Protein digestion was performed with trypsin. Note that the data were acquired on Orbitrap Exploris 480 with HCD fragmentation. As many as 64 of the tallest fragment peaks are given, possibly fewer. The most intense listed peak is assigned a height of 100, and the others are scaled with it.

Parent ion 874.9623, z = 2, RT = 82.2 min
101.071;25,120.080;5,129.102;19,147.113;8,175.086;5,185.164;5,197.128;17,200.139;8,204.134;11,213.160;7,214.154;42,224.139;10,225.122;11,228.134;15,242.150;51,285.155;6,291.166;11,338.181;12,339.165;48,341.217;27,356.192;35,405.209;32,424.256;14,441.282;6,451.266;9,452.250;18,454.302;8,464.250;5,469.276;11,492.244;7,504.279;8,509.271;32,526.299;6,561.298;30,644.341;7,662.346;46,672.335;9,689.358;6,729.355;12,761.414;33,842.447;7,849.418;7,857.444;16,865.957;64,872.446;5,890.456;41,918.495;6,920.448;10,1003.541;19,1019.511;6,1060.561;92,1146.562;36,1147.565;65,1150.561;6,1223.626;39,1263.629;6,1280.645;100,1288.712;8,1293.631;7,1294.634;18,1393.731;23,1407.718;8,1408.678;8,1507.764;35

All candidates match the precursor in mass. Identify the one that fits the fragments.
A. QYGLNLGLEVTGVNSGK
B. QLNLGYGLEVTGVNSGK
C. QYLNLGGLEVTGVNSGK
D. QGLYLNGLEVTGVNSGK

QLNLGYGLEVTGVNSGK, labeled B.

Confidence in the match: very high, 99%
Marked peaks: 101.071 (a1) | 129.102 (y1-H2O) | 147.113 (y1) | 200.139 (internal-LN-CO) | 204.134 (y2) | 214.154 (a2) | 224.139 (b2-H2O) | 225.122 (b2-NH3) | 228.134 (internal-LN) | 242.150 (b2) | 285.155 (internal-NLG) | 291.166 (y3) | 338.181 (b3-H2O) | 339.165 (b3-NH3) | 356.192 (b3) | 405.209 (y4) | 441.282 (a4) | 451.266 (b4-H2O) | 452.250 (b4-NH3) | 469.276 (b4) | 504.279 (y5) | 509.271 (b5-NH3) | 526.299 (b5) | 561.298 (y6) | 644.341 (y7-H2O) | 662.346 (y7) | 672.335 (b6-NH3) | 689.358 (b6) | 729.355 (b7-NH3) | 761.414 (y8) | 842.447 (b8-NH3) | 865.957 (parent-H2O²⁺) | 872.446 (y9-H2O) | 890.456 (y9) | 1003.541 (y10) | 1060.561 (y11) | 1223.626 (y12) | 1263.629 (y13-NH3) | 1280.645 (y13) | 1393.731 (y14) | 1507.764 (y15)
Looks chimeric with: VLQLFPSTEAGNTLEK [z=2] - 213.160 (b2) | 341.217 (b3) | 454.302 (b4) | 1146.562 (y11) | 1293.631 (y12)